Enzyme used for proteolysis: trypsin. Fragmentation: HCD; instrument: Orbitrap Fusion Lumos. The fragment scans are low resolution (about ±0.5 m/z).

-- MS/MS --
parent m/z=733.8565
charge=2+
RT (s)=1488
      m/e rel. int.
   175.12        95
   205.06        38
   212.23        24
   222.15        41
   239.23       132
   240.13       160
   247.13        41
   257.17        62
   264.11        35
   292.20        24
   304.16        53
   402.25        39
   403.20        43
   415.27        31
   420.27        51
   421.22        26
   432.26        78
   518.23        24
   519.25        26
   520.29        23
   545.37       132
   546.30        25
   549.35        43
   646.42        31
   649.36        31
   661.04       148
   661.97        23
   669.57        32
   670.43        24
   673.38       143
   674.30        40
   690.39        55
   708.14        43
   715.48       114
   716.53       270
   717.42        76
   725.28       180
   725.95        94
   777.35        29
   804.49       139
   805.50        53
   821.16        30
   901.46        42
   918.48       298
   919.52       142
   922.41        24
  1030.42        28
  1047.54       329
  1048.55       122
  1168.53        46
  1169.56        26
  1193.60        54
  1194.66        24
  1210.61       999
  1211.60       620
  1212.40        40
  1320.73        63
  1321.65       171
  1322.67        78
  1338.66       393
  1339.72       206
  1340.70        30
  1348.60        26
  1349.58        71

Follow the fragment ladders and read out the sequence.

At charge 2+, a precursor m/z of 733.8565 gives a neutral mass of 1465.698 Da.

y series, reading in from the C-terminus, initial value water plus a proton (19.018):
y1 175.12: +156.10 = R
y2 304.16: +129.04 = E
y3 432.26: +128.10 = K/Q
y4 545.37: +113.11 = L/I
y5 673.38: +128.01 = K/Q
y6 804.49: +131.11 = M
y7 918.48: +113.99 = N
y8 1047.54: +129.06 = E
y9 1210.61: +163.07 = Y
y10 1338.66: +128.05 = K/Q
Remaining mass between the last y ion and MH+: 128.05 = K/Q

b ions read from the N-terminal end; the starting point is a proton (1.007):
b2 257.17: +256.16 = perhaps K/Q + K/Q
b3 420.27: +163.10 = Y
b4 549.35: +129.08 = E
b ion 922.41: +373.06 = an unresolved gap

It matches KQYENMQLQER, which is 1465.698 Da by calculation. The mass differences alone cannot distinguish L from I or K from Q.

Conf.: secure
Assigned peaks:
175.12,y1
239.23,b2-H2O
240.13,b2-NH3
257.17,b2
304.16,y2
402.25,b3-H2O
403.20,b3-NH3
415.27,y3-NH3
420.27,b3
432.26,y3
545.37,y4
546.30,y4 iso1
549.35,b4
646.42,b5-NH3
661.04,y10-H2O 2+
673.38,y5
674.30,y5 iso1
777.35,b6-NH3
804.49,y6
805.50,y6 iso1
901.46,y7-NH3
918.48,y7
919.52,y7 iso1
922.41,b7
1030.42,y8-NH3
1047.54,y8
1048.55,y8 iso1
1193.60,y9-NH3
1194.66,y9-NH3 iso1
1210.61,y9
1211.60,y9 iso1
1320.73,y10-H2O
1321.65,y10-NH3
1322.67,y10-NH3 iso1
1338.66,y10
1339.72,y10 iso1